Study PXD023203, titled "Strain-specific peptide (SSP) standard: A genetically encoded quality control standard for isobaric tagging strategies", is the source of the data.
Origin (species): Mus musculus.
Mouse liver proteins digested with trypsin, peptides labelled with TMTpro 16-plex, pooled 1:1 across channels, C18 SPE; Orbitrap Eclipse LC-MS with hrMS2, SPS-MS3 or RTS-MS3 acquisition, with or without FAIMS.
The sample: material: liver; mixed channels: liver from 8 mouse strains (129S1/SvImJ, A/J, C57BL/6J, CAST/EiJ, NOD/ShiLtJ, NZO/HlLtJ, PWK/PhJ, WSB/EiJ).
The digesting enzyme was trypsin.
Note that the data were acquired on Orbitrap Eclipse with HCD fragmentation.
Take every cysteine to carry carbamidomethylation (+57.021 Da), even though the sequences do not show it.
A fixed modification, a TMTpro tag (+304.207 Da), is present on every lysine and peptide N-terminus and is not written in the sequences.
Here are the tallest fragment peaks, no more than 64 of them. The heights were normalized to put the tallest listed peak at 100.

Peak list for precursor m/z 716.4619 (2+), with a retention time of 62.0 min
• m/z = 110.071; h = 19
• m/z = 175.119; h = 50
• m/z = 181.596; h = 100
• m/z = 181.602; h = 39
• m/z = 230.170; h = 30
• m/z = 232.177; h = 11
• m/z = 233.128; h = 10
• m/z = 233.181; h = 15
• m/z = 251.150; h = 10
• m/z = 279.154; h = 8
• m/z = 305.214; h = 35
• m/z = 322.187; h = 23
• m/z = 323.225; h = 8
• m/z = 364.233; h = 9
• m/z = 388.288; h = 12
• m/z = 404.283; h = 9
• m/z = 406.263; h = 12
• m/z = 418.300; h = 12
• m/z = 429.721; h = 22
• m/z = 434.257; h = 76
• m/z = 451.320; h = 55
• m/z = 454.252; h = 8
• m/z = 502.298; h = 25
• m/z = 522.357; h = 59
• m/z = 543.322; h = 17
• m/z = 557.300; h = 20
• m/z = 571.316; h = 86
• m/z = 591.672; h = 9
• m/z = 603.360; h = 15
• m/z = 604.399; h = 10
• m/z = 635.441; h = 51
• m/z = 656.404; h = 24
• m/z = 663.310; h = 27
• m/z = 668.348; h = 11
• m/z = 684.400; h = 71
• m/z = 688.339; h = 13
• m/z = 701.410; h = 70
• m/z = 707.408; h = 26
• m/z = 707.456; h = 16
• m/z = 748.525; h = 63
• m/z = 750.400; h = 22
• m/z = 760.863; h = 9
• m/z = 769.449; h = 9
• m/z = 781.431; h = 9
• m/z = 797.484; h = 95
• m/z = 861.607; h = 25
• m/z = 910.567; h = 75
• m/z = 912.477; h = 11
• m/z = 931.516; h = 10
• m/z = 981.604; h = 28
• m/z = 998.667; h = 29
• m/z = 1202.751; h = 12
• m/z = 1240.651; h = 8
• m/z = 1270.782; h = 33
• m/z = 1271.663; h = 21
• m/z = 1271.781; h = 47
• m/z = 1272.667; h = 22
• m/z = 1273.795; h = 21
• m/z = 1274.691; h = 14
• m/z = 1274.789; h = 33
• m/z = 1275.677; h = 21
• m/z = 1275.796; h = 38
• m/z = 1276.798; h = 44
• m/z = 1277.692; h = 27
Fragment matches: {"451.320": "y1 +K", "522.357": "y2 +A", "635.441": "y3 +L", "748.525": "y4 +L", "861.607": "y5 +L", "998.667": "y6 +H", "434.257": "b1 +E", "571.316": "b2 +H", "684.400": "b3 +L", "797.484": "b4 +L", "910.567": "b5 +L", "981.604": "b6 +A", "406.263": "a1", "543.322": "a2", "656.404": "a3", "707.456": "precursor-H2O(2+)", "251.150": "HL internal", "364.233": "HLL internal", "110.071": "H immonium", "305.214": "whole tag"}
Sequences that fit:
- EHLLLAK (prob. 0.99)
Modified residues: only the fixed ones
Error: -1.0 ppm
Explained intensity: 46%
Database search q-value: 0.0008
Order taken from the database: none